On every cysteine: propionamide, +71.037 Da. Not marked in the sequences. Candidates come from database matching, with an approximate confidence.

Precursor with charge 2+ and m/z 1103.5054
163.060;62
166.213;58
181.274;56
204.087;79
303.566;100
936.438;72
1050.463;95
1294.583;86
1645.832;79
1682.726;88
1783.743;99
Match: TAIHTAAMDMLGGSGVESQCR - 0.90
Elemental formula: C88H148N28O32S3
Monoisotopic mass: 2204.9977 Da
Precursor mass error: -0.6 ppm
Matched intensity: 31%
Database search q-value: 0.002
From protein: Hydroxysteroid dehydrogenase-like protein 2 (HSDL2, A4FUZ6)
Protein positions: 199-219
Taxon: Bos taurus
Order not fixed by the main ion series: T1-T5, A6-D9, M10-L11, G12-R21
Assigned peaks:
1050.463  y10
1294.583  y12
1682.726  y16

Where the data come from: Origin (species): Bos taurus. Experimental condition: strain: German Holstein; material: kidney cortex and medulla; medium: total mixed ration, 15% crude protein. Enzymatic digestion was performed using trypsin. The spectra were recorded on Q Exactive HF.